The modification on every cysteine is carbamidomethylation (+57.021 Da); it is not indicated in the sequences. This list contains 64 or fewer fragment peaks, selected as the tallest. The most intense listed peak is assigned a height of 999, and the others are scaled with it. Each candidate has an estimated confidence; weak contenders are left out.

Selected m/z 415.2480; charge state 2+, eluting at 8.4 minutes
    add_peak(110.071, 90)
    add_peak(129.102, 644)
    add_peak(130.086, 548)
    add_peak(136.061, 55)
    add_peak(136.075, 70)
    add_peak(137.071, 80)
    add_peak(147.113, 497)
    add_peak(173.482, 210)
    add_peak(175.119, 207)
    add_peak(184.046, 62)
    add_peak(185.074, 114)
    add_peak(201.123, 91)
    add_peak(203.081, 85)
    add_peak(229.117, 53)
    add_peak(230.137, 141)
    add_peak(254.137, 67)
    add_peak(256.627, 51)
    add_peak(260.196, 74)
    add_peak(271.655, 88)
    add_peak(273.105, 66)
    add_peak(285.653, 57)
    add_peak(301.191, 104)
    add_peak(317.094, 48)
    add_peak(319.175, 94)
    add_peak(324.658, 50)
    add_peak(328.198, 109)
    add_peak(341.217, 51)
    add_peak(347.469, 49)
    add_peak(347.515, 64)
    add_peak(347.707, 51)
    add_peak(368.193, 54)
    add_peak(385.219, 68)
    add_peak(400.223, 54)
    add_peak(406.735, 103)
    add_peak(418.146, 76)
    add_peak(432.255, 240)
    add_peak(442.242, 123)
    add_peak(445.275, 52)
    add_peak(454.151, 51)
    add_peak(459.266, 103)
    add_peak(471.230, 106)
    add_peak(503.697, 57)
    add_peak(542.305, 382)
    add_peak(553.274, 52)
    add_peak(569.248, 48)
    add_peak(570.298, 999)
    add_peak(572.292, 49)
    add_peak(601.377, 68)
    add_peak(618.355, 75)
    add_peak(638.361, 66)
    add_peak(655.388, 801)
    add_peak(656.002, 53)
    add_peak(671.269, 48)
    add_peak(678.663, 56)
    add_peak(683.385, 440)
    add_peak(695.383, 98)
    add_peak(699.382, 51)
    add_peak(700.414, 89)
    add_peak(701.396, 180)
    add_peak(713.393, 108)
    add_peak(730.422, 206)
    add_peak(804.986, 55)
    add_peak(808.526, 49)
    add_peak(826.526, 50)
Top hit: VERGQLK
Probability: 99%
Other contenders: none close
Elemental formula: C35H64N12O11 | Precursor error: -0.4 ppm | Explained intensity: 62% | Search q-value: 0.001 | Protein match: Elongation factor Tu (tuf, T0D867) | Protein positions: 232-238 | Protein's organism: Alicyclobacillus acidoterrestris | Order not shown by the fragments: none
Ion assignments: 129.102 y1-H2O | 130.086 y1-NH3 | 147.113 y1 | 201.123 a2 | 229.117 b2 | 260.196 y2 | 285.653 b5^2 | 301.191 y5^2 | 368.193 b3-NH3 | 385.219 b3 | 406.735 parent-NH3^2 | 442.242 b4 | 445.275 y4 | 471.230 int. ERGQ | 542.305 a5 | 553.274 b5-NH3 | 570.298 b5 | 601.377 y5 | 655.388 a6 | 683.385 b6 | 713.393 y6-NH3 | 730.422 y6

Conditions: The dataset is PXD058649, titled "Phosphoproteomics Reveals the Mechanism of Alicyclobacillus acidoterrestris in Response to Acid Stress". The biological source of the sample is Alicyclobacillus acidoterrestris. Conditions of this sample: material: cells; medium: AAM medium. Enzyme used for proteolysis: trypsin. MS2 spectra: HCD, acquired on Q Exactive HF.